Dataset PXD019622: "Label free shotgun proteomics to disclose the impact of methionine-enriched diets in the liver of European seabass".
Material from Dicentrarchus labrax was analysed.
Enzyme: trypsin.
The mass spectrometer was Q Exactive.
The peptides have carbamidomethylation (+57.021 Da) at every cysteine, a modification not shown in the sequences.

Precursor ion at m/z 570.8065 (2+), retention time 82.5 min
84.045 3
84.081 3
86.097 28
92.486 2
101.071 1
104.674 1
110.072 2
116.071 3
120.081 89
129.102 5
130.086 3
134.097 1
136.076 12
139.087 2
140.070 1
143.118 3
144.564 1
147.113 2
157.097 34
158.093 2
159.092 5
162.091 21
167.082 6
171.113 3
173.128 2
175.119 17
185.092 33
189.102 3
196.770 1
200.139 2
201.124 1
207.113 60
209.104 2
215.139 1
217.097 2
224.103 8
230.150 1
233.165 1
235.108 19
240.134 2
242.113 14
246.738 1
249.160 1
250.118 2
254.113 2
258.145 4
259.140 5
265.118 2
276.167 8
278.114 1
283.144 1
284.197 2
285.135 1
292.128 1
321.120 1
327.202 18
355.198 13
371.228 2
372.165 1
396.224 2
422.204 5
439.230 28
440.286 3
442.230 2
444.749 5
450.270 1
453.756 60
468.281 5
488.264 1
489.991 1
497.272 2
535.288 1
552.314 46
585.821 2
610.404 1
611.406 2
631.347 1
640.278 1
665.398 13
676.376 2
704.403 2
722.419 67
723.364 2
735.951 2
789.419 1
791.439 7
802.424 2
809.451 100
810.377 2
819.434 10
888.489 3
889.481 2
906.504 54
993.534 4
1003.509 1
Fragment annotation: y1 at 175.119, y2 at 276.167, y3 at 439.230, y4 at 552.314, y5 at 665.398, y6 at 722.419, y7 at 809.451, y8 at 906.504, y8²⁺ at 453.756, y9 at 993.534, y9²⁺ at 497.272, b2 at 235.108, y1-NH3 at 158.093, y2-NH3 at 259.140, y3-NH3 at 422.204, y4-NH3 at 535.288, y6-H2O at 704.403, y7-H2O at 791.439, y7-H2O²⁺ at 396.224, y8-H2O at 888.489, y8-NH3 at 889.481, y8-H2O²⁺ at 444.749, y9-H2O²⁺ at 488.264, b2-H2O at 217.097, a2 at 207.113, int. GL-CO at 143.118, int. SP-CO at 157.097, int. SP-H2O at 167.082, int. GL at 171.113, int. SP at 185.092, int. PSG-H2O at 224.103, int. SGL-H2O at 240.134, int. PSG at 242.113, int. SGL at 258.145, int. YT at 265.118, int. GLL at 284.197, int. PSGL at 355.198, int. SGLL at 371.228, int. PSGLL at 468.281, int. PSGLLY at 631.347, imm. L/I at 86.097, imm. F at 120.081, imm. Y at 136.076
Proposed peptides:
#1 FSPSGLLYTR, near certain
Modified residues: none; Molecular formula: C53H81N13O15; Calculated monoisotopic mass: 1139.5975 Da; Precursor error: +0.8 ppm; Share of listed intensity explained: 85%; Measured neutral mass: 1139.598 Da; Residues whose order the peaks leave open: none